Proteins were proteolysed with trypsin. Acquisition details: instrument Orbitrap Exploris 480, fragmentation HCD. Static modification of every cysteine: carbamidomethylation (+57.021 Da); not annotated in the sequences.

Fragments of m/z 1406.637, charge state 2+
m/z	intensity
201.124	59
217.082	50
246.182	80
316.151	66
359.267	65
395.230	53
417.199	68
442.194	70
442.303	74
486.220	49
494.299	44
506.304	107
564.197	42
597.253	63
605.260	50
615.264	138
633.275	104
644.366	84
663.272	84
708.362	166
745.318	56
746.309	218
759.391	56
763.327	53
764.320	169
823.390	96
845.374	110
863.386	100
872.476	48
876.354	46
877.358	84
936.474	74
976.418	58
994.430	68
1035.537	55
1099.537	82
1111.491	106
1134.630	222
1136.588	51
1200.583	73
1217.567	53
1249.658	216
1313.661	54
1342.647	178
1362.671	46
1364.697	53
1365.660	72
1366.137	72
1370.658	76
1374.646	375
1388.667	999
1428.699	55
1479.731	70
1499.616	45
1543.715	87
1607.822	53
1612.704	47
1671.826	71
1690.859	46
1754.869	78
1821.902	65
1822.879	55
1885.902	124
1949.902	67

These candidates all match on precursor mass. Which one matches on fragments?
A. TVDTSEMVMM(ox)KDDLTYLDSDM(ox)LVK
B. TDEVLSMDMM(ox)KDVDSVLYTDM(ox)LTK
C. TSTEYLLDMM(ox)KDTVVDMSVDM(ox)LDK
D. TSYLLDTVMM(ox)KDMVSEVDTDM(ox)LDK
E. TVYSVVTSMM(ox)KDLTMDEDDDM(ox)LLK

The peptide is TVDTSEMVMM(ox)KDDLTYLDSDM(ox)LVK (A). Matched b and y ions: 22 for A, 1 for B, 1 for C, 0 for D and 2 for E.

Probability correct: 95%
Identified fragments:
- 201.12: b2
- 246.18: y2
- 316.15: b3
- 359.27: y3
- 417.20: b4
- 442.30: y4-64
- 486.22: b5-18
- 506.30: y4
- 615.26: b6-18
- 633.28: b6
- 644.37: y6-64
- 708.36: y6
- 746.31: b7-18
- 759.39: y7-64
- 764.32: b7
- 823.39: y7
- 845.37: b8-18
- 863.39: b8
- 872.48: y8-64
- 936.47: y8
- 976.42: b9-18
- 994.43: b9
- 1035.54: y9-64
- 1099.54: y9
- 1136.59: y10-64
- 1200.58: y10
- 1313.66: y11
- 1364.70: y12-64
- 1374.65: precursor-64^2
- 1428.70: y12
- 1479.73: y13-64
- 1499.62: b13
- 1543.72: y13
- 1607.82: y14-64
- 1612.70: b14
- 1671.83: y14
- 1754.87: y15-64
- 1885.90: y16-64
- 1949.90: y16